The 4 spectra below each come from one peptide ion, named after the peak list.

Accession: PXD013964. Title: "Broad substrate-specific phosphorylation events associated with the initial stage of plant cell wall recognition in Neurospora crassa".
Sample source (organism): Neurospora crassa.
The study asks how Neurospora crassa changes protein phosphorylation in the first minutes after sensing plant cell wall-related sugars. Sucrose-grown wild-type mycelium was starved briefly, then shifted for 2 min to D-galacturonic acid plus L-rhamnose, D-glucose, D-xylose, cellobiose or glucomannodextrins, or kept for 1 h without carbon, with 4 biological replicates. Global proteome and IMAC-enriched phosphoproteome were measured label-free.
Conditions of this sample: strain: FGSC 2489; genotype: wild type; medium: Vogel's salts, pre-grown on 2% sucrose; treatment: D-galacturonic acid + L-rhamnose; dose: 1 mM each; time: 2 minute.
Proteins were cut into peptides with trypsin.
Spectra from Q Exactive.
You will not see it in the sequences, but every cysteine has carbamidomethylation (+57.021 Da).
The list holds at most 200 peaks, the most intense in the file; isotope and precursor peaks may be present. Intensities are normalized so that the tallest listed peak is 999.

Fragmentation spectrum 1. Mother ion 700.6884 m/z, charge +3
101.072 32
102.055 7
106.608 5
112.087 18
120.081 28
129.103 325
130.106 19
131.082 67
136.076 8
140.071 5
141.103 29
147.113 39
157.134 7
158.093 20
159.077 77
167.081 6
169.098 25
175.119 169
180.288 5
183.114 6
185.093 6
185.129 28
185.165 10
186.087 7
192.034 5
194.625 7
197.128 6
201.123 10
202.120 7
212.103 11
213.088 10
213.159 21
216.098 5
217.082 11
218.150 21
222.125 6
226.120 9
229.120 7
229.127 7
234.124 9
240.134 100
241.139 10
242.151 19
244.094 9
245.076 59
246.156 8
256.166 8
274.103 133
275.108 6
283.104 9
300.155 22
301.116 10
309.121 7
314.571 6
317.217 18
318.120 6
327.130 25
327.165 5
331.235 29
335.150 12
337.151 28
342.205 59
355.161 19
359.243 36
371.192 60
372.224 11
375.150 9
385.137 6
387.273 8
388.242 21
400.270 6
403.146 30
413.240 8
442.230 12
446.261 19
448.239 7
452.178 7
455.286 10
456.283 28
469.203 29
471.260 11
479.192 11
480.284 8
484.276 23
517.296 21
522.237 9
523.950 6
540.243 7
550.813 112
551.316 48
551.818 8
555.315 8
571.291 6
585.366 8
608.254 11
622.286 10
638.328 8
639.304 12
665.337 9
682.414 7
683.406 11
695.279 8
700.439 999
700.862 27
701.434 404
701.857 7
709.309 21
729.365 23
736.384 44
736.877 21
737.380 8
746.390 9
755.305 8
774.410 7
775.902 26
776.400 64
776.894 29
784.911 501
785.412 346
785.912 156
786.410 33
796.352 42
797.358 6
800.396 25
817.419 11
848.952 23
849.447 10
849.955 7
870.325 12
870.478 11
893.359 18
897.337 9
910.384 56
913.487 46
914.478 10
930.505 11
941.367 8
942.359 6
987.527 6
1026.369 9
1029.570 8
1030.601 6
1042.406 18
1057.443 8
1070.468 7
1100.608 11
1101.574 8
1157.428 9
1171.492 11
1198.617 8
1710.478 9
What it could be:
  SADEKPAANDAVLASAAEGRR with an M+1 precursor | very strong
Formula: C85H143N29O33; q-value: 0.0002
Identified fragments: y1 at 175.119, y3 at 388.242, y3++ at 194.625, y7 at 746.390, y8 at 817.419, y9 at 930.505, y10 at 1029.570, y11 at 1100.608, y11++ at 550.813, y13++ at 665.337, y15++ at 736.384, y16++ at 784.911, y17++ at 848.952, y18++ at 913.487, b2 at 159.077, b3 at 274.103, b4 at 403.146, b11 at 1070.468, y1-NH3 at 158.093, y5-NH3 at 571.291, y7-NH3 at 729.365, y8-NH3 at 800.396, y12-NH3 at 1198.617, y16-H2O++ at 775.902, y16-NH3++ at 776.400, b4-H2O at 385.137, a2 at 131.082, a4 at 375.150, internal-PA-CO at 141.103, internal-LA-CO at 157.134, internal-PA at 169.098, internal-LA at 185.129, internal-VL-CO at 185.165, internal-AN at 186.087, internal-VL at 213.159, internal-DE-CO at 217.082, internal-PAA at 240.134, internal-DE at 245.076, internal-AND at 301.116, internal-PAAND at 469.203, internal-PAANDA at 540.243, Imm-E at 102.055, Imm-R-NH3 at 112.087, internal-PAA isotope at 241.139, b3 isotope at 275.108, y11++ isotope at 551.316, y11++ 2nd isotope at 551.818, y16++ isotope at 785.412, y16++ 2nd isotope at 785.912, y16++ 3rd isotope at 786.410, y17++ isotope at 849.447, y17++ 2nd isotope at 849.955

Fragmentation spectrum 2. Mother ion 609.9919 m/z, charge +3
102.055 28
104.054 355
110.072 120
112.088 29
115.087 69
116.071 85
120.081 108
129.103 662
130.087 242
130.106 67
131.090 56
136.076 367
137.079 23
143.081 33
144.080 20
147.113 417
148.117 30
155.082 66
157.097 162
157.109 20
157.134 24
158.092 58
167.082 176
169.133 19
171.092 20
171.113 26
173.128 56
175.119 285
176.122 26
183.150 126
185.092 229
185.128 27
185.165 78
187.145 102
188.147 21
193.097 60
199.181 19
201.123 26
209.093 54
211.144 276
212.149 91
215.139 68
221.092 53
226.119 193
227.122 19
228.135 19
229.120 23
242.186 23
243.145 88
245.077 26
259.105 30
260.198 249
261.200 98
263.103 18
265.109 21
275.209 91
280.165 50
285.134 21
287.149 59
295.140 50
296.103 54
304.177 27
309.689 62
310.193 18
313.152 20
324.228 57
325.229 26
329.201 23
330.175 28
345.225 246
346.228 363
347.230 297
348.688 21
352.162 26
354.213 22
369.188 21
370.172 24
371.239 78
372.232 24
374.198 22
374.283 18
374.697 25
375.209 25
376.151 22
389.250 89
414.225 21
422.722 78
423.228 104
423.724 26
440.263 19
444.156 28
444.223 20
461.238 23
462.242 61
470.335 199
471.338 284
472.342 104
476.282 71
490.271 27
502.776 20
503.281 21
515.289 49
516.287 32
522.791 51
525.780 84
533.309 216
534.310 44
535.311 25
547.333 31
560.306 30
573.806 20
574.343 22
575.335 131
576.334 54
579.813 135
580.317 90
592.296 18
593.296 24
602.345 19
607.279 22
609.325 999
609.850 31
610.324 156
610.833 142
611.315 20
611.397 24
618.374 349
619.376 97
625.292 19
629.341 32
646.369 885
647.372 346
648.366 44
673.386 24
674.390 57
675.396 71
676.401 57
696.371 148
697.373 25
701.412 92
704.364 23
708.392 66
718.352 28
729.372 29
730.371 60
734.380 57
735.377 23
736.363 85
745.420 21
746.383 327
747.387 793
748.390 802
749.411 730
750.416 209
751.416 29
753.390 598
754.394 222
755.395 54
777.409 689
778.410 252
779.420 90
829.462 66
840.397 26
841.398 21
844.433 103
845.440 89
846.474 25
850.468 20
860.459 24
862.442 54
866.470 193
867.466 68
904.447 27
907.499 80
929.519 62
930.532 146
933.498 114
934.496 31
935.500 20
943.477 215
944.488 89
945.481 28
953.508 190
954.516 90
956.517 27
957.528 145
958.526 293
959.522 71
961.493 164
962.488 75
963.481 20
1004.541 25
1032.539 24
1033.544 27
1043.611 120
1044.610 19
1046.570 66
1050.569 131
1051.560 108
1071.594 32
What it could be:
  FRGTLAMPSIGYGSNKK with an M+1 precursor | very strong
Formula: C81H131N23O23S; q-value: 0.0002
Identified fragments: y1 at 147.113, y2 at 275.209, y3 at 389.250, y4 at 476.282, y5 at 533.309, y6 at 696.371, y6++ at 348.688, y7 at 753.390, y8 at 866.470, y9 at 953.508, y10 at 1050.569, y10++ at 525.780, b2 at 304.177, b4 at 462.242, b5 at 575.335, b6 at 646.369, b7 at 777.409, b9 at 961.493, y1-H2O at 129.103, y1-NH3 at 130.087, y3-H2O at 371.239, y3-NH3 at 372.232, y5-H2O at 515.289, y7-NH3 at 736.363, y10-H2O at 1032.539, y10-NH3 at 1033.544, b2-NH3 at 287.149, b2-NH3++ at 144.080, b6-NH3 at 629.341, b9-H2O at 943.477, a5 at 547.333, a6 at 618.374, a7 at 749.411, a9 at 933.498, internal-GSN at 259.105, internal-SNK at 330.175, Imm-M at 104.054, Imm-R-NH3 at 112.088, Imm-F at 120.081, Imm-Y at 136.076, y1-H2O isotope at 130.106, y1-NH3 isotope at 131.090, Imm-Y isotope at 137.079, y1 isotope at 148.117, y5 isotope at 534.310, y5 2nd isotope at 535.311, b5 isotope at 576.334, a6 isotope at 619.376, b6 isotope at 647.372, y6 isotope at 697.373, a7 isotope at 750.416, a7 2nd isotope at 751.416, y7 isotope at 754.394, y7 2nd isotope at 755.395, b7 isotope at 778.410, b7 2nd isotope at 779.420, y8 isotope at 867.466, a9 isotope at 934.496, a9 2nd isotope at 935.500, b9-H2O isotope at 944.488, y9 isotope at 954.516, b9 isotope at 962.488

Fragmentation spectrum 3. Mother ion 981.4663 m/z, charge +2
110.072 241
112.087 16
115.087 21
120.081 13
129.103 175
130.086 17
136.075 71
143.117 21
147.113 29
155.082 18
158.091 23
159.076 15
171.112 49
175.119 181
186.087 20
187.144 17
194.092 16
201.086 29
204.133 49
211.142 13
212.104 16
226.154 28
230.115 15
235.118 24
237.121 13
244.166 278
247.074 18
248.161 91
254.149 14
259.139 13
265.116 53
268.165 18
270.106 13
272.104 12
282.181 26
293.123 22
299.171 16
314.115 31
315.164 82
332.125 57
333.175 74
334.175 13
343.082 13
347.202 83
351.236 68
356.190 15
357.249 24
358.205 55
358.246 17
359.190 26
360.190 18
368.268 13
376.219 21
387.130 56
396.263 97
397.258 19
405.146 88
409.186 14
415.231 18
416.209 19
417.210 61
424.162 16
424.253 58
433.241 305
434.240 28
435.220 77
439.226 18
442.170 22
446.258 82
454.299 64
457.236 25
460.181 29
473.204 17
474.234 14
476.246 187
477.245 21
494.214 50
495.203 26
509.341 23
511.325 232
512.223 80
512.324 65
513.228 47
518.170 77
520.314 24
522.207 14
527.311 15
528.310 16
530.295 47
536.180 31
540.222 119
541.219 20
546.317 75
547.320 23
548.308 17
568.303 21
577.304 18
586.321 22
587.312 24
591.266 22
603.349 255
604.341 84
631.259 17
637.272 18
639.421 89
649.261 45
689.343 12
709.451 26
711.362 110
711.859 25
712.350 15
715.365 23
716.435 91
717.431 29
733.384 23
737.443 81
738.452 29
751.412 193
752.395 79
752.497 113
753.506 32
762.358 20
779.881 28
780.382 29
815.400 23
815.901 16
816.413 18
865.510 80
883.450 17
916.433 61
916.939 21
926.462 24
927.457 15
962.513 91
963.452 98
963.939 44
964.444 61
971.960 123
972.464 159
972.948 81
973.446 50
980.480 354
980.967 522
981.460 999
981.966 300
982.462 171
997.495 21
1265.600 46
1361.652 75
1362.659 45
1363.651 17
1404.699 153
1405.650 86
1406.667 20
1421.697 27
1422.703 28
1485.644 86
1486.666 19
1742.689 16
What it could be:
  EAMAHPYFAPVRDEATR with an M+1 precursor | very strong
Formula: C86H129N25O26S; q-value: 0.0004
Identified fragments: y1 at 175.119, y3 at 347.202, y4 at 476.246, y5 at 591.266, y12 at 1421.697, y12++ at 711.362, y13++ at 779.881, y14++ at 815.400, y16++ at 916.433, b2 at 201.086, b3 at 332.125, b5 at 540.222, b6 at 637.272, y1-NH3 at 158.091, y2-NH3 at 259.139, y8-NH3 at 926.462, y9-NH3 at 997.495, y12-NH3 at 1404.699, b3-H2O at 314.115, b5-H2O at 522.207, a5 at 512.223, p-H2O++ at 971.960, p-NH3++ at 972.464, p++ at 980.967, internal-APV at 268.165, internal-FAPV at 415.231, Imm-H at 110.072, Imm-R-NH3 at 112.087, Imm-F at 120.081, Imm-Y at 136.075, y4 isotope at 477.245, a5 isotope at 513.228, y12++ isotope at 711.859, y13++ isotope at 780.382, y14++ isotope at 815.901, y16++ isotope at 916.939, y8-NH3 isotope at 927.457, p++ isotope at 981.460, p++ 2nd isotope at 981.966, p++ 3rd isotope at 982.462, y12 isotope at 1422.703

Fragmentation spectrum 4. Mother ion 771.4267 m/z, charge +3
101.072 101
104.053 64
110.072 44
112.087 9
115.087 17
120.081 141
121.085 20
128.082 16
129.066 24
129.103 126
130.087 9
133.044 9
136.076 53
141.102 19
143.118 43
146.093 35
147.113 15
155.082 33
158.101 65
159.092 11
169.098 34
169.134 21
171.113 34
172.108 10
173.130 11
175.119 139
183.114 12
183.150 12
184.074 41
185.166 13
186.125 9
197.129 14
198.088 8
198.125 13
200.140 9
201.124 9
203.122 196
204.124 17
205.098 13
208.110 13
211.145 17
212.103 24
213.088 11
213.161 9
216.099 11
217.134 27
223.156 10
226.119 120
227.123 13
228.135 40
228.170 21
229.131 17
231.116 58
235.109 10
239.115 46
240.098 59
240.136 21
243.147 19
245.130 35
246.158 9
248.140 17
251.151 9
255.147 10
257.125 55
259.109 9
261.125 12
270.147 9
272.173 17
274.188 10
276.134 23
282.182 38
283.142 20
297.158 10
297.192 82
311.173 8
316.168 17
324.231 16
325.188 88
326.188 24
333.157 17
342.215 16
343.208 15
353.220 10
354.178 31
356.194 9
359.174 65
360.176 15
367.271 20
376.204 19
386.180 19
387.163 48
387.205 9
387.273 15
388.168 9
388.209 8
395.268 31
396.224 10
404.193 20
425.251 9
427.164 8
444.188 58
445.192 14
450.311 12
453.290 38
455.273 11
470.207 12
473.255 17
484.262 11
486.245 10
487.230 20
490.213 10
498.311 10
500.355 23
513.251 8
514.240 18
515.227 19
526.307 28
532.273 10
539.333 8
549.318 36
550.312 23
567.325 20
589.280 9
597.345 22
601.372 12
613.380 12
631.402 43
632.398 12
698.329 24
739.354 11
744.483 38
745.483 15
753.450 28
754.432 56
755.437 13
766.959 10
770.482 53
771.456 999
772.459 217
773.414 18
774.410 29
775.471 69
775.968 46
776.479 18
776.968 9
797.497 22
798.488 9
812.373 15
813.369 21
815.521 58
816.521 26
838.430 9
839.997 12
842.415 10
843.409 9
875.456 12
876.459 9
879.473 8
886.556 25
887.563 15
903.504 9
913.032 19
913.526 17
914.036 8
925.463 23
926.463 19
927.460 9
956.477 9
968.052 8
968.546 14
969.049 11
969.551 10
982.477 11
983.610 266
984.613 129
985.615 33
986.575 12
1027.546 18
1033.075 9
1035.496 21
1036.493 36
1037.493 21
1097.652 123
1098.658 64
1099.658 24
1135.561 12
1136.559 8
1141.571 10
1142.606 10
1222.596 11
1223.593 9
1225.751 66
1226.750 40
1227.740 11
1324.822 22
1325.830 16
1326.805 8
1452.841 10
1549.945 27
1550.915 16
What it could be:
  MVQQFGAPGAVKNPAALMLLVR with an M+1 precursor | strong
  MVQQ[Deamidated]FGAPGAVKNPAALMLLVR | very weak
The extra dalton could be deamidation or an isotope peak.
Formula: C104H175N29O26S2; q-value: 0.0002
Identified fragments for the leading candidate: y1 at 175.119, y2 at 274.188, y3 at 387.273, y4 at 500.355, y5 at 631.402, y6 at 744.483, y7 at 815.521, y8 at 886.556, y9 at 983.610, y10 at 1097.652, y10++ at 549.318, y11 at 1225.751, y11++ at 613.380, y12 at 1324.822, y15 at 1549.945, y15++ at 775.471, y18++ at 913.032, b2 at 231.116, b3 at 359.174, b4 at 487.230, y7-NH3 at 798.488, y15-NH3++ at 766.959, y19-NH3++ at 968.546, b4-NH3 at 470.207, a2 at 203.122, internal-GAP at 226.119, internal-GAV at 228.135, internal-PAA at 240.136, internal-FGA at 276.134, internal-NPA at 283.142, internal-APGA at 297.158, internal-ALM at 316.168, internal-PGAV at 325.188, internal-QFG at 333.157, internal-VKN at 342.215, internal-PAAL at 353.220, internal-NPAA at 354.178, internal-VQQ at 356.194, internal-AALM at 387.205, internal-QQF at 404.193, internal-PAALM at 484.262, internal-PGAVKN at 567.325, internal-PAALML at 597.345, Imm-Q at 101.072, Imm-M at 104.053, Imm-R-NH3 at 112.087, Imm-F at 120.081, Imm-F isotope at 121.085, a2 isotope at 204.124, internal-GAP isotope at 227.123, internal-PGAV isotope at 326.188, b3 isotope at 360.176, y6 isotope at 745.483, y15++ isotope at 775.968, y7 isotope at 816.521, y8 isotope at 887.563, y18++ isotope at 913.526, y19-NH3++ isotope at 969.049, y19-NH3++ 2nd isotope at 969.551, y9 isotope at 984.613, y9 2nd isotope at 985.615, y10 isotope at 1098.658, y10 2nd isotope at 1099.658, y11 isotope at 1226.750, y12 isotope at 1325.830